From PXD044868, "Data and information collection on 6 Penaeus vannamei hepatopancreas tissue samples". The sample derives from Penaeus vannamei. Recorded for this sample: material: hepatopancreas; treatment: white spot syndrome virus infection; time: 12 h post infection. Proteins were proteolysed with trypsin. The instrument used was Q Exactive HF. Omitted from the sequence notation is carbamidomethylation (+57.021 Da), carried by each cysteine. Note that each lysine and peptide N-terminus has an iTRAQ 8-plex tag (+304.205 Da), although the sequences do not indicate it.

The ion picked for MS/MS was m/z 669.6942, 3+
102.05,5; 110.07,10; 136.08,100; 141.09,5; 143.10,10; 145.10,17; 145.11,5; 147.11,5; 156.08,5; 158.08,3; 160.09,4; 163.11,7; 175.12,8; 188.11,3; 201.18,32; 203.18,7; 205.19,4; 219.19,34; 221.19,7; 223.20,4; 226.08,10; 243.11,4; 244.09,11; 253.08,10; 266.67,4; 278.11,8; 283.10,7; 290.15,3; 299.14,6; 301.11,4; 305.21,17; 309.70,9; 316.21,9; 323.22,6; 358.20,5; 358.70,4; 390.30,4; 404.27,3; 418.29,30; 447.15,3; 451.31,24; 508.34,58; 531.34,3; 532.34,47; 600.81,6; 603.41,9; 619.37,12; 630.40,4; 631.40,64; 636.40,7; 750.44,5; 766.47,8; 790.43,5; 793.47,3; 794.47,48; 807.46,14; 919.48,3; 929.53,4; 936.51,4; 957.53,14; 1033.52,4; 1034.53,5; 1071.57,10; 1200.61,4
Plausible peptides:
1) INVYYNEGNQGK (prob. 99%)
Elemental formula: C75[13C]14H139N23[15N]2O27 | Precursor error: -3.7 ppm | Intensity explained: 69% | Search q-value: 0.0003 | Observed mass: 2006.061 Da
Fragment assignments:
102.05,5 immonium E; 110.07,10 none; 136.08,100 immonium Y; 141.09,5 none; 143.10,10 none; 145.10,17 none; 145.11,5 none; 147.11,5 none; 156.08,5 none; 158.08,3 none; 160.09,4 none; 163.11,7 none; 175.12,8 none; 188.11,3 none; 201.18,32 none; 203.18,7 none; 205.19,4 none; 219.19,34 none; 221.19,7 none; 223.20,4 none; 226.08,10 int NE-H2O; 243.11,4 int NQ; 244.09,11 int NE; 253.08,10 none; 266.67,4 none; 278.11,8 int YN; 283.10,7 int NEG-H2O; 290.15,3 none; 299.14,6 none; 301.11,4 int NEG; 305.21,17 cleaved tag; 309.70,9 none; 316.21,9 none; 323.22,6 none; 358.20,5 none; 358.70,4 none; 390.30,4 a1; 404.27,3 none; 418.29,30 b1; 447.15,3 none; 451.31,24 y1; 508.34,58 y2; 531.34,3 none; 532.34,47 b2; 600.81,6 none; 603.41,9 a3; 619.37,12 y3-NH3; 630.40,4 none; 631.40,64 b3; 636.40,7 y3; 750.44,5 y4; 766.47,8 a4; 790.43,5 y5-NH3; 793.47,3 none; 794.47,48 b4; 807.46,14 y5; 919.48,3 y6-NH3; 929.53,4 a5; 936.51,4 y6; 957.53,14 b5; 1033.52,4 y7-NH3; 1034.53,5 y7-NH3 isotope; 1071.57,10 b6; 1200.61,4 b7